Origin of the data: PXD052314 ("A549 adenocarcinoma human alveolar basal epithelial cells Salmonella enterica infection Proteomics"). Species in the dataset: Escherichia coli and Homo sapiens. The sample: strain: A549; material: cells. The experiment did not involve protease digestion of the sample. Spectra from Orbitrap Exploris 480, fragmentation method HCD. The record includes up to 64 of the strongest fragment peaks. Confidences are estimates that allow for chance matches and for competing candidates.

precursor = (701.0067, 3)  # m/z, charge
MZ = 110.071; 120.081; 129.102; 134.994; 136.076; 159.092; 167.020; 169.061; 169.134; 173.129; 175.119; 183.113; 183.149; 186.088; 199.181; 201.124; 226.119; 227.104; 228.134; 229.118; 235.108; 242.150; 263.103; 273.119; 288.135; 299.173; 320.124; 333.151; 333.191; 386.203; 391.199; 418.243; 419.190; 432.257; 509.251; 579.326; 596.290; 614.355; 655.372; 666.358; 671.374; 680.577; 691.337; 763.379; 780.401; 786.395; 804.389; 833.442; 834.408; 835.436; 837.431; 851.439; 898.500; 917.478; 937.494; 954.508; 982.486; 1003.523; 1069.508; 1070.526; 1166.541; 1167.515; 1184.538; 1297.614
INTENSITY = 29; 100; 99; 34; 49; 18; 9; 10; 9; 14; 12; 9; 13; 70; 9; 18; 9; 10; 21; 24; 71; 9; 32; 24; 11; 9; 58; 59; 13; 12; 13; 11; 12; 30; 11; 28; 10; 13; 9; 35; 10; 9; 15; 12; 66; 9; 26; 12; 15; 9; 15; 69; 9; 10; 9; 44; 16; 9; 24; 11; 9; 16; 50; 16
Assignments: y1 +R at 175.119, y3 +GT at 333.191, y4 +V at 432.257, y5 +F at 579.326, y6 +S at 666.358, y7 +N at 780.401, y8 +A at 851.439, y9 +M at 982.486, y10 +S at 1069.508, y11 +D at 1184.538, y12 +I at 1297.614, b2 +DF at 263.103, b3 +G at 320.124, b4 +V at 419.190, b8 at 804.389, b9 +I at 917.478, y7-NH3 at 763.379, y8-NH3 at 834.408, y11-NH3 at 1167.515, a2 at 235.108, a4 at 391.199, int GQ at 186.088, int ID-CO at 201.124, int ID at 229.118, int QL at 242.150, int SGQ at 273.119, int GQL at 299.173, int SGQL at 386.203, imm F at 120.081
Peptide: DFGVSGQLIDSMANSFVGTR, probability 99%
Calculated mass: 2099.9946 Da; Precursor error: +1.7 ppm; Bonds covered: 14 of 19; Precursor neutral mass: 2099.998 Da